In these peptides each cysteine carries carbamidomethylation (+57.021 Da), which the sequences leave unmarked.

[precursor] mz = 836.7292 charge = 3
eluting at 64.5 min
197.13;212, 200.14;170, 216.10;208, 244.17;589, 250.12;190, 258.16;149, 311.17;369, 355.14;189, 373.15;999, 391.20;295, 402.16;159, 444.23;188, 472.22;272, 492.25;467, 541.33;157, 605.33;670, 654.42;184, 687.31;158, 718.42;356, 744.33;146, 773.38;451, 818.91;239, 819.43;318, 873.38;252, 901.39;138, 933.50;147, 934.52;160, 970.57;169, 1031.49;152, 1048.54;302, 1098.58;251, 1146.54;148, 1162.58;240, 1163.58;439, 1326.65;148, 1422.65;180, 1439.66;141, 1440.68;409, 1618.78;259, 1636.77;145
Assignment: ADWVSQGEPVNYNDNTLLTM[Oxidation]PK
ID confidence: 0.99
Could also be: -
Modified residues: oxidation on M20 | Molecular formula: C109H166N28O38S | Explained intensity: 68% | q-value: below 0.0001 | Observed mass: 2507.166 Da | Order taken from the database: A1-W3, S5-Q6, P9-V10, N11-Y12, N15-T16, P21-K22
Fragment annotation:
197.13 → PV internal
216.10 → SQ internal
244.17 → y2
311.17 → PVN internal
355.14 → b3-H2O
373.15 → b3
391.20 → y3
402.16 → SQGE internal
444.23 → a4
472.22 → b4
492.25 → y4
541.33 → y5-CH4SO
605.33 → y5
654.42 → y6-CH4SO
687.31 → b6
718.42 → y6
744.33 → b7
873.38 → b8
933.50 → y8
1048.54 → y9
1098.58 → y10-CH4SO
1162.58 → y10
1422.65 → y12-NH3
1439.66 → y12
1618.78 → y14-NH3

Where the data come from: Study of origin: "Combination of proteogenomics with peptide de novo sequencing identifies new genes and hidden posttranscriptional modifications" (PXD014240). Sample origin: Sordaria macrospora. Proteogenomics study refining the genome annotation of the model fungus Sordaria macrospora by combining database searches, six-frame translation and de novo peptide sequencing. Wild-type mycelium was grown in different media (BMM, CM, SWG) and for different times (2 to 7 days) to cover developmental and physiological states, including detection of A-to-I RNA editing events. The sample: strain: R19027 (wild type); genotype: wild type; genome: PRJNA391581; material: mycelium; time: 7 days; medium: BMM liquid medium; method: trypsin digestion, pH 8. For digestion, trypsin was used.